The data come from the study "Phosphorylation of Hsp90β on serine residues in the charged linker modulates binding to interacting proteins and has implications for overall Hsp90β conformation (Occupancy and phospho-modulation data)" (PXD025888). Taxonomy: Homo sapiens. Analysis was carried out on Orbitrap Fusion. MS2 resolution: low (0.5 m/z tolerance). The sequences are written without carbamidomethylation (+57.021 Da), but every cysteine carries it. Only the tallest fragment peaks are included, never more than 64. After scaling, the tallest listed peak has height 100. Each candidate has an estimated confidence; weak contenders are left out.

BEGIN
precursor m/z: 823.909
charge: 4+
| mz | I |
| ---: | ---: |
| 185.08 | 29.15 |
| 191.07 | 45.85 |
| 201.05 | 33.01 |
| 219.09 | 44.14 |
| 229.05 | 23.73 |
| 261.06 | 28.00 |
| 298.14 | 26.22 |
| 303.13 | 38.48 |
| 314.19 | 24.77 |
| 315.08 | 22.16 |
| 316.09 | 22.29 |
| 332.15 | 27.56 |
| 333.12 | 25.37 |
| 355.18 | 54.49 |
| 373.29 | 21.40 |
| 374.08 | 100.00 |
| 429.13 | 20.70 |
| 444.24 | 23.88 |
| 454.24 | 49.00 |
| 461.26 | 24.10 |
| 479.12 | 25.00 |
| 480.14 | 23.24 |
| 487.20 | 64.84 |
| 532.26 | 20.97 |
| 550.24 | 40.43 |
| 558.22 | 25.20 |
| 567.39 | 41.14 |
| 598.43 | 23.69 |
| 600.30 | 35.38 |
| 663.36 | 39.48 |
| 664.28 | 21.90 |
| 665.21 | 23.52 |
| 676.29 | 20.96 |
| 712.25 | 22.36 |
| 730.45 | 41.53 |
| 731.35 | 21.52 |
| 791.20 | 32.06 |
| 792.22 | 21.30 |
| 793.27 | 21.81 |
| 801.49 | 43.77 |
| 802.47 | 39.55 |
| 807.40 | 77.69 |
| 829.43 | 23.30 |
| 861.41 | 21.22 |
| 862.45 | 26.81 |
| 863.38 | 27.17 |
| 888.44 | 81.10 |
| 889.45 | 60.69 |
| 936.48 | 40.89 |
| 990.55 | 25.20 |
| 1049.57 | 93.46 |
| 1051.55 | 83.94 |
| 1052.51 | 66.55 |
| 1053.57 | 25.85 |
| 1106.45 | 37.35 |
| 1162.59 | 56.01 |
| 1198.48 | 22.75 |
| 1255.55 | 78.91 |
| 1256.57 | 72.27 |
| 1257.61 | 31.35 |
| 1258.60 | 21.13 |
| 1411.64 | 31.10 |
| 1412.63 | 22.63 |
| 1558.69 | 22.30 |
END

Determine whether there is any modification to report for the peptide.
Yes, modified as follows: a heavy SILAC label on K31.

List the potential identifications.
AFMEALQAGADISMIGQFGVGFYSAYLVAEK[+8.0142] (confidence 99%)

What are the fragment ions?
[(191.07, "a(2)"), (201.05, "b(2)-H2O"), (219.09, "b(2)"), (332.15, "b(3)-H2O"), (355.18, "y(3)"), (454.24, "y(4)"), (461.26, "b(4)-H2O"), (479.12, "b(4)"), (532.26, "b(5)-H2O"), (550.24, "b(5)"), (567.39, "y(5)"), (663.36, "b(6)"), (664.28, "b(6) 13C"), (730.45, "y(6)"), (731.35, "y(6) 13C"), (801.49, "y(7)"), (862.45, "b(8)"), (888.44, "y(8)"), (990.55, "b(10)"), (1051.55, "y(9)"), (1052.51, "y(9) 13C"), (1198.48, "y(10)"), (1255.55, "y(11)"), (1256.57, "y(11) 13C"), (1411.64, "y(13)"), (1412.63, "y(13) 13C"), (1558.69, "y(14)")]

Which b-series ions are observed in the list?
b2, b4, b5, b6, b8 and b10.